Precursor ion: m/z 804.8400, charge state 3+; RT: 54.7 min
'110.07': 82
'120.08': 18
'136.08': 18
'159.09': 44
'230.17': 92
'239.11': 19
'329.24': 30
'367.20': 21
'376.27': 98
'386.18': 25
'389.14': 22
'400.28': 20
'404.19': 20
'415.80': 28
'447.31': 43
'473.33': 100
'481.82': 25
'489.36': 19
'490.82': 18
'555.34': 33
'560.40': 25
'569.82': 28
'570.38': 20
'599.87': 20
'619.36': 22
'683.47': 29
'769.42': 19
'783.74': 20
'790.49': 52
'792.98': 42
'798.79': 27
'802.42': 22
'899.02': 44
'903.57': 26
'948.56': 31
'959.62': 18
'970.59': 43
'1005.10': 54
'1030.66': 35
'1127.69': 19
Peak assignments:
* 376.27 = y1 +K(+229.16)
* 473.33 = y2 +P
* 415.80 = y3²⁺ +K(+229.16)
* 959.62 = y4 +E
* 1030.66 = y5 +A
* 329.24 = b1 +(+229.16)-V
* 400.28 = b2 +A
* 570.38 = b4 +GL
* 683.47 = b5 +L
* 1127.69 = b9
* 970.59 = b15²⁺
* 230.17 = whole tag
Ranking:
  (+229.16)-VAGLLLTTEAAIAEK(+229.16)PK(+229.16) (0.99)
Modified residues: a TMT 6/10/11-plex tag on the N-terminus, a TMT 6/10/11-plex tag on K15 and a TMT 6/10/11-plex tag on K17
Precursor mass error: +0.4 ppm
Cleavages seen: 10 of 16
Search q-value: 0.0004
From protein: Chaperonin GroEL (groL, A0A6P1ZMB9)
Position in protein: 510-526
Organism: Oceanidesulfovibrio marinus
Termini: one end was not made by the enzyme

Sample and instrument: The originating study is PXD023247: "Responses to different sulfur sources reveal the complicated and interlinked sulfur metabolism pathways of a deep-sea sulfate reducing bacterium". The sample is from Oceanidesulfovibrio marinus. Recorded for this sample: run type: fraction series; strain: CS1; material: cells. Cleavage enzyme: trypsin. Measured on Q Exactive Plus (HCD).